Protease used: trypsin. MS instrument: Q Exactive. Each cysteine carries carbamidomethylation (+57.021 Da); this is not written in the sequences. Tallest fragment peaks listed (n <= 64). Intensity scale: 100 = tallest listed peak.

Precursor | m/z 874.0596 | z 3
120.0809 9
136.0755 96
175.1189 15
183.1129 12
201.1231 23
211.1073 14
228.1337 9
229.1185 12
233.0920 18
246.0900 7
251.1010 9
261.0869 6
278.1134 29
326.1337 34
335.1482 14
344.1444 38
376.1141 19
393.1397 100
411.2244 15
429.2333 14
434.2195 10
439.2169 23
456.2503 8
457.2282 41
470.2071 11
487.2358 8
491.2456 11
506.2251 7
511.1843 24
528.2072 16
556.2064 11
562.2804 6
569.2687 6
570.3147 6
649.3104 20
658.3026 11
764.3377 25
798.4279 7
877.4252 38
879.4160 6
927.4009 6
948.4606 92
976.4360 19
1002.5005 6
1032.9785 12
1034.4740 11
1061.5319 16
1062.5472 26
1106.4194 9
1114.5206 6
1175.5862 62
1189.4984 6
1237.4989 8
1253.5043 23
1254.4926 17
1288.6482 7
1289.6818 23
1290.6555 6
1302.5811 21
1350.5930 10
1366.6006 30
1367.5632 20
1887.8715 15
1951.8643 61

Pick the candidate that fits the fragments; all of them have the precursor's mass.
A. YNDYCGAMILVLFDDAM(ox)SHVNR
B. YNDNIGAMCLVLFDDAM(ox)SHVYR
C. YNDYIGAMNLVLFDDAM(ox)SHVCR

The answer is C.

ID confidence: 0.98
Interpreted peaks:
mz,ion
120.08,immonium F
136.08,immonium Y
175.12,y(1)
261.09,b(2)-NH3
278.11,b(2)
335.15,y(2)
376.11,b(3)-NH3
393.14,b(3)
434.22,y(3)
506.23,int(NDYI)
528.21,a(4)
556.21,b(4)
658.30,y(5)
976.44,y(17)²⁺
1032.98,y(18)²⁺
1106.42,y(9)
1114.52,y(19)²⁺
1189.50,y(10)-CH4SO
1253.50,y(10)
1302.58,y(11)-CH4SO
1366.60,y(11)
1887.87,y(17)-CH4SO
1951.86,y(17)
Likely co-fragmented peptide: EVDLINIALDSAGTADK, charge 2, m/z 872.96; its peaks: b(2) 229.12, b(3) 344.14, b(4) 457.23, y(5) 491.25, y(6) 562.28, b(5) 570.31, y(7) 649.31, y(8) 764.34, y(9) 877.43, y(10) 948.46, y(12) 1175.59